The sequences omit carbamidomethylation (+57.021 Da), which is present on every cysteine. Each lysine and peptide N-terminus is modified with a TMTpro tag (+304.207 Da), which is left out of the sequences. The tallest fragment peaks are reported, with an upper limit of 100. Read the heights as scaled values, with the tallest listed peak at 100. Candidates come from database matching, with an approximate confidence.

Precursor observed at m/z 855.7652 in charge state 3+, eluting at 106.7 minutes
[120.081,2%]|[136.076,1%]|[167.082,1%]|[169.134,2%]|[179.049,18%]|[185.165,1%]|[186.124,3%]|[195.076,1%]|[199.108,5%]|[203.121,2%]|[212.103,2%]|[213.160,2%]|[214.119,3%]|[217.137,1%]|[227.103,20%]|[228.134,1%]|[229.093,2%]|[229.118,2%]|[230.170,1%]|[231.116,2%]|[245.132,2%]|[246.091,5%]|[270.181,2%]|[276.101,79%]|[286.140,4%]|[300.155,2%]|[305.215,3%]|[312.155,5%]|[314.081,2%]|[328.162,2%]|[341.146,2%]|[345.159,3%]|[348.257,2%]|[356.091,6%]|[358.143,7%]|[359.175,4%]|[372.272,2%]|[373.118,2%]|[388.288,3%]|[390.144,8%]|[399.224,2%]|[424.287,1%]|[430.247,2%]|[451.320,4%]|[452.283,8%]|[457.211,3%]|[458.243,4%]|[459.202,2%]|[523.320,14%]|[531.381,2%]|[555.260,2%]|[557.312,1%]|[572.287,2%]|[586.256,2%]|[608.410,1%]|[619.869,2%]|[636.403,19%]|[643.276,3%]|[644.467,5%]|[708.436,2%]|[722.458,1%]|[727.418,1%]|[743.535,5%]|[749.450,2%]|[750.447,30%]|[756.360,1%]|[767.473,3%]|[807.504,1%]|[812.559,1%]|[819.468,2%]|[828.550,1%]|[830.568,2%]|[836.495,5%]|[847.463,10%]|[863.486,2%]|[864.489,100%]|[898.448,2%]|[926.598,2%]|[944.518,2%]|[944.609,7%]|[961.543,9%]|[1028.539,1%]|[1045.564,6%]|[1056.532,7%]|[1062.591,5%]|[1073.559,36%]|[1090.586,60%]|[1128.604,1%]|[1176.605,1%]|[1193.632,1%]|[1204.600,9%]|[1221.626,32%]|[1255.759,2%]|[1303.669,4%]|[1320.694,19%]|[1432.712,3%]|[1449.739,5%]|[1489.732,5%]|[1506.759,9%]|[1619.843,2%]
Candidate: FALNNPEMVEGLVLMNVNPC
Match confidence: firm
PTMs: only the fixed ones | Chemical formula: C106[13C]7H182N26[15N]2O33S3 | Cleavages seen: 15 of 19 | Peptide ends: one end was not made by the enzyme | Order not fixed by the main ion series: V13-V17
Ions assigned:
179.049 → y1
276.101 → y2
390.144 → y3
452.283 → b1
523.320 → b2
636.403 → b3
750.447 → b4
864.489 → b5
961.543 → b6
1090.586 → b7
1221.626 → b8
1320.694 → b9
1449.739 → b10
1506.759 → b11
1619.843 → b12
373.118 → y3-NH3
847.463 → b5-NH3
944.518 → b6-NH3
1073.559 → b7-NH3
1204.600 → b8-NH3
1303.669 → b9-NH3
1432.712 → b10-NH3
1489.732 → b11-NH3
424.287 → a1
608.410 → a3
836.495 → a5
1062.591 → a7
1193.632 → a8
185.165 → int LV-CO
186.124 → int NV-CO
199.108 → int PE-CO
203.121 → int MV-CO
212.103 → int NP
213.160 → int LV
214.119 → int NV
217.137 → int LM-CO
227.103 → int PE
228.134 → int LN
229.093 → int NN
229.118 → int VE
231.116 → int MV
245.132 → int LM
246.091 → int MN
270.181 → int GLV
286.140 → int VEG
300.155 → int EGL
328.162 → int NVN
341.146 → int NPE
345.159 → int MNV
358.143 → int PEM
359.175 → int LMN
399.224 → int VEGL
457.211 → int PEMV
458.243 → int VLMN
459.202 → int MNVN
586.256 → int PEMVE
643.276 → int PEMVEG
120.081 → imm. F
305.215 → cleaved tag

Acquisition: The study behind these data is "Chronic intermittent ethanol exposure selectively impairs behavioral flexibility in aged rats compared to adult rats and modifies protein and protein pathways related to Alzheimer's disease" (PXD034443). Organism: Rattus norvegicus. Conditions of this sample: material: hippocampus; time: aged (70 weeks old at start); tmt mix: ethanol gavage and water gavage rats; fraction: 7. The enzyme used for digestion was trypsin. The instrument was Q Exactive HF.